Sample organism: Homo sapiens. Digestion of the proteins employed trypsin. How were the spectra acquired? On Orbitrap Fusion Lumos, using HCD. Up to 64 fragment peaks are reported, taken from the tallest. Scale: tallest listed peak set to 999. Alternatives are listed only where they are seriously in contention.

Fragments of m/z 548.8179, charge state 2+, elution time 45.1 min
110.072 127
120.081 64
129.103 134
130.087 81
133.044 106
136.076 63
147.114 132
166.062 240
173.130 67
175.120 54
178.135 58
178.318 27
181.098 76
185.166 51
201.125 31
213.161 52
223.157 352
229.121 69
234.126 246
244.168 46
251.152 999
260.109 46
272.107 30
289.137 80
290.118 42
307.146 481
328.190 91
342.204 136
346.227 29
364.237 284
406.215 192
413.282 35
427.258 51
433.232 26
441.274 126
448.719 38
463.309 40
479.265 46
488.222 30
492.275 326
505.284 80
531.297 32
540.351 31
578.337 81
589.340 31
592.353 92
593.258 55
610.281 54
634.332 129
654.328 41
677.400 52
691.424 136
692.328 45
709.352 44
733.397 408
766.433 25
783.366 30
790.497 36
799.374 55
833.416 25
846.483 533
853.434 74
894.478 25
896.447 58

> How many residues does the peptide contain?
Length: 9 residues.

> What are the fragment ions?
y1	147.114
y2	307.146
y3	406.215
y4	505.284
y5	634.332
y6	733.397
y7	846.483
y8^2	492.275
b2	251.152
b3	364.237
b4	463.309
b5	592.353
b6	691.424
y1-H2O	129.103
y1-NH3	130.087
y2-H2O	289.137
y2-NH3	290.118
b3-H2O	346.227
a2	223.157
internal IV-CO	185.166
internal VQ[Deamidated]-CO	201.125
internal IV	213.161
internal VQ[Deamidated]	229.121
internal VC[Carbamidomethyl]	260.109
internal VQ[Deamidated]V	328.190
internal IVQ[Deamidated]	342.204
internal VQ[Deamidated]VV	427.258
internal IVQ[Deamidated]V	441.274
internal HIVQ[Deamidated]	479.265
internal Q[Deamidated]VVC[Carbamidomethyl]	488.222
immonium H	110.072
immonium C(cam)	133.044

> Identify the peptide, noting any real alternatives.
LHIVQ[Deamidated]VVC[Carbamidomethyl]K 99%

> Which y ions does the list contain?
y1, y2, y3, y4, y5, y6, y7 and y8.

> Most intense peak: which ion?
The ion b2 accounts for m/z 251.152: the first 2 residues (LH), charge 1+.

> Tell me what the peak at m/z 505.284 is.
m/z 505.284, ion y4, the last 4 residues (VVCK), charge 1+.

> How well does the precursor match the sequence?
A theoretical m/z of 548.8128 puts the error at +9.3 ppm.